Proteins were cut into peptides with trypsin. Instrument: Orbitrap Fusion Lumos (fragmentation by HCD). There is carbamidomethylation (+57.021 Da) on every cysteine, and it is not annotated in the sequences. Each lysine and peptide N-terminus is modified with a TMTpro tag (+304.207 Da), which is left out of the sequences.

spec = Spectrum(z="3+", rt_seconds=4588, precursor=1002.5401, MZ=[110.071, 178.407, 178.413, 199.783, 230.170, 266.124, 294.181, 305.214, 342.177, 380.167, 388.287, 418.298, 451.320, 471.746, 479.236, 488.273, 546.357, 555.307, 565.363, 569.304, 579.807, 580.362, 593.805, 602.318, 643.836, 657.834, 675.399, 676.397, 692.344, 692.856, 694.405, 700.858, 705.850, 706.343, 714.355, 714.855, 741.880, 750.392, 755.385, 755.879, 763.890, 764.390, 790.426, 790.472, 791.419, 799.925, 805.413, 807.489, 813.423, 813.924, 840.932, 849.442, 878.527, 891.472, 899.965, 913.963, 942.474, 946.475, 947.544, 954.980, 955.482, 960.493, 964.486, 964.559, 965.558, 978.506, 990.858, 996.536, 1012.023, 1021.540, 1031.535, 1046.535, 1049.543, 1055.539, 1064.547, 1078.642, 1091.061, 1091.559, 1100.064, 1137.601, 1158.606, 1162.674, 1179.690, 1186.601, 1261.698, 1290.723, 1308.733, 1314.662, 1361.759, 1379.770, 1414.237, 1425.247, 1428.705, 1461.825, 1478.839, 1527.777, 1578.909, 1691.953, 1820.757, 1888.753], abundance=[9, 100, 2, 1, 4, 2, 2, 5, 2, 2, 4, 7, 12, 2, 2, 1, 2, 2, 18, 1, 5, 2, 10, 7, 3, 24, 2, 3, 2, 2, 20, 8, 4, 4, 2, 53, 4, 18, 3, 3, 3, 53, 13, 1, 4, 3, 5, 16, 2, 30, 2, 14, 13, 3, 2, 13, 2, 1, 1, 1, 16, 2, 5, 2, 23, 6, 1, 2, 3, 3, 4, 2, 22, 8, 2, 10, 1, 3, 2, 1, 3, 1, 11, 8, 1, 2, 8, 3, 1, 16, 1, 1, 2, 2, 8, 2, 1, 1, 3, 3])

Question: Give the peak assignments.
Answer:
110.071	Imm-H
266.124	internal-HQ
305.214	intact tag
342.177	internal-QNV
380.167	internal-HQN
418.298	b1
451.320	y1
479.236	internal-HQNV
546.357	b2
565.363	y2
593.805	b8^2
657.834	b9^2
675.399	b3
676.397	y3-H2O
694.405	y3
705.850	b10-H2O^2
706.343	b10-NH3^2
714.855	b10^2
755.385	b11-H2O^2
755.879	b11-NH3^2
764.390	b11^2
790.426	b4
805.413	b12-NH3^2
807.489	y4
813.924	b12^2
840.932	b13-NH3^2
849.442	b13^2
878.527	y5
891.472	b5
913.963	b14^2
947.544	y6-H2O
955.482	b15-H2O^2
960.493	b6-H2O
964.486	b15^2
965.558	y6
978.506	b6
996.536	p-H2O^3
1012.023	b16-H2O^2
1031.535	b7-H2O
1049.543	b7
1055.539	b17-H2O^2
1064.547	b17^2
1078.642	y7
1091.061	b18-H2O^2
1091.559	b18-NH3^2
1100.064	b18^2
1158.606	a8
1162.674	y8-NH3
1179.690	y8
1186.601	b8
1290.723	y9-H2O
1308.733	y9
1314.662	b9
1361.759	y10-H2O
1379.770	y10
1428.705	b10
1461.825	y11-NH3
1478.839	y11
1527.777	b11
1691.953	y13

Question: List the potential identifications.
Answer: LQEDTSAHQNVVAETLSALENK - 0.99

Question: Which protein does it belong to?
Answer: Centromere protein F (CENPF, P49454), residues 888 to 909.

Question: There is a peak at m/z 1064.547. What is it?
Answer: It is b17^2 at m/z 1064.547: the first 17 residues (LQEDTSAHQNVVAETLS), charge 2+.

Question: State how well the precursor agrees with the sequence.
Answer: Error in ppm: +0.7 (calculated m/z 1002.5394).